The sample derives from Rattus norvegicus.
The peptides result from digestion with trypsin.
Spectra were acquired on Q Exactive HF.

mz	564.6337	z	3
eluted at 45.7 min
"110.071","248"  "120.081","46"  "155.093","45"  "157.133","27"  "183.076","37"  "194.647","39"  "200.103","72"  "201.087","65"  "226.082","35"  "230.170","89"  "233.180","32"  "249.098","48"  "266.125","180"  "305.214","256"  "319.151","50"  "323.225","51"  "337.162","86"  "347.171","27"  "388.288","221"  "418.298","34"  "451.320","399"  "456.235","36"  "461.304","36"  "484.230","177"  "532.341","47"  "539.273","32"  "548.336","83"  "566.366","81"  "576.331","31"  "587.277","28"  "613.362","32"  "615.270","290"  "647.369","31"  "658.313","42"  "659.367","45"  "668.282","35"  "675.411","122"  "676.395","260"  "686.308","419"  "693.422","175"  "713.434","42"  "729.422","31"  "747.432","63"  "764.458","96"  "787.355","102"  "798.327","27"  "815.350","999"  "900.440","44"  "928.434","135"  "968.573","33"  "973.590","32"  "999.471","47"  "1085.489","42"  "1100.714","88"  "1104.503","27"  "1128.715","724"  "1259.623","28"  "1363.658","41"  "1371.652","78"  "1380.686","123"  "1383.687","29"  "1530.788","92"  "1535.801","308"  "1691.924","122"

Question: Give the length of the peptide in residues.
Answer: Length: 12 residues.

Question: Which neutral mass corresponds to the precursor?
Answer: The value is 1690.879 Da, the product of (m/z − 1.00728) and 3.

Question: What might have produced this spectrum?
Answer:
1. HQAFMAELAQNK[+304.2071]	firm

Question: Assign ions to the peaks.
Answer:
* 451.32 = y1
* 693.42 = y3
* 764.46 = y4
* 266.13 = b2
* 337.16 = b3
* 484.23 = b4
* 615.27 = b5
* 686.31 = b6
* 815.35 = b7
* 928.43 = b8
* 999.47 = b9
* 548.34 = y2-NH3
* 675.41 = y3-H2O
* 676.40 = y3-NH3
* 747.43 = y4-NH3
* 249.10 = b2-NH3
* 319.15 = b3-H2O
* 798.33 = b7-NH3
* 456.24 = a4
* 587.28 = a5
* 658.31 = a6
* 787.36 = a7
* 900.44 = a8
* 183.08 = int AE-H2O
* 200.10 = int QA
* 201.09 = int AE
* 347.17 = int QAF
* 110.07 = H immonium
* 120.08 = F immonium
* 305.21 = intact tag

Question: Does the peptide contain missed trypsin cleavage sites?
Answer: Missed sites: 0.